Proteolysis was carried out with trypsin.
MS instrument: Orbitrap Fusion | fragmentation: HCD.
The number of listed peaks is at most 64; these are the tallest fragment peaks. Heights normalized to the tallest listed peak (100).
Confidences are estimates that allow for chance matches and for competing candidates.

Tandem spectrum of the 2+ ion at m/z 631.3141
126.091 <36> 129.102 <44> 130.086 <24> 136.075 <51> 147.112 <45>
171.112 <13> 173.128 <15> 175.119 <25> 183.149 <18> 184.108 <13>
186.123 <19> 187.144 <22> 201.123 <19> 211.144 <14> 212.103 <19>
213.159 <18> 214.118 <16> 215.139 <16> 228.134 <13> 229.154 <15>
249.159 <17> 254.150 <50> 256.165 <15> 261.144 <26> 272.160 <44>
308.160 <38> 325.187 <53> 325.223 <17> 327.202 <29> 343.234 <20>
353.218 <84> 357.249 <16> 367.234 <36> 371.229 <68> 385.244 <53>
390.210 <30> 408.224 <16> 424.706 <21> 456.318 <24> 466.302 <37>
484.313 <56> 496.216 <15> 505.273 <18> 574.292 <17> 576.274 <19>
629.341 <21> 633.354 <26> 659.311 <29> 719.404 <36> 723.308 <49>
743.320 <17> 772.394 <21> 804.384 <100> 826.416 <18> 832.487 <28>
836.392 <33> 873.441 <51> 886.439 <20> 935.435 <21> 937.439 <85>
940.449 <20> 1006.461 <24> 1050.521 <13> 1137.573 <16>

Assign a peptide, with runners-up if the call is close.
- NPITIM[Oxidation]ADSGAR (99%)

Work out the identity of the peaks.
175.119 = y1, 184.108 = a2, 212.103 = b2, 308.160 = b3-NH3, 325.187 = b3, 390.210 = y4, 408.224 = b4-H2O, 574.292 = y11 2+, 576.274 = y6, 659.311 = y7-CH4SO, 723.308 = y7, 772.394 = y8-CH4SO, 836.392 = y8, 873.441 = y9-CH4SO, 937.439 = y9, 1050.521 = y10